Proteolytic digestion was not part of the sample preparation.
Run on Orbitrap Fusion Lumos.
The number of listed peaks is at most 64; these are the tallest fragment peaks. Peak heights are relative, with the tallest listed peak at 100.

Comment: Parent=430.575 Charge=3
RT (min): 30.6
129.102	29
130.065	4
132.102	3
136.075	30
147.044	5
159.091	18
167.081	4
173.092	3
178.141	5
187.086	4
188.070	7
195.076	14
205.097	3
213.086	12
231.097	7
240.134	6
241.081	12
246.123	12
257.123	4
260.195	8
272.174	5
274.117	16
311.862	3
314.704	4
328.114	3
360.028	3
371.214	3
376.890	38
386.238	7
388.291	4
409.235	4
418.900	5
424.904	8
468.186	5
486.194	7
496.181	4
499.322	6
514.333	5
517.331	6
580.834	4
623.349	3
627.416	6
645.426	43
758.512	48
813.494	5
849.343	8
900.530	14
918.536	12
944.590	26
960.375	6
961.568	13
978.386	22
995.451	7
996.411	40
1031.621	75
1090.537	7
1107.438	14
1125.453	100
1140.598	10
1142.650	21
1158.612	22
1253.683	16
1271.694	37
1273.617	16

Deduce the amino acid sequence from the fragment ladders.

Converting the precursor at m/z 430.575 (3+) to neutral mass gives 1288.703 Da.

y series, C-terminal residue first, counted from water plus a proton (19.018):
y1 132.102: +113.084 = L/I
y2 260.195: +128.093 = K
y3 388.291: +128.096 = K
y4 517.331: +129.040 = E
y5 645.426: +128.095 = K
y6 758.512: +113.086 = L/I
y7 944.590: +186.078 = W
y8 1031.621: +87.031 = S
Spacing between the final y ion and MH+: 258.09 = maybe E + E

From these steps alone: <gap 258.09>SWLKEKKL. Leu and Ile weigh the same, so both are written L.

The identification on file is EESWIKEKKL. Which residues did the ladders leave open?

258.09 Da is EE, whose residues add up to 258.085.
Peptide mass: 1288.703 Da (calculated).

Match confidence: confident
Matched peaks: 132.102 = y1+, 159.091 = Imm-W, 231.097 = a2+, 241.081 = b2-H2O+, 260.195 = y2+, 314.704 = y5-NH3++, 328.114 = b3-H2O+, 386.238 = int. KEK, 388.291 = y3+, 499.322 = y4-H2O+, 514.333 = int. KEKK, 517.331 = y4+, 580.834 = y9++, 627.416 = y5-H2O+, 645.426 = y5+, 758.512 = y6+, 944.590 = y7+, 1031.621 = y8+, 1140.598 = b9-H2O+, 1142.650 = y9-H2O+, 1158.612 = b9+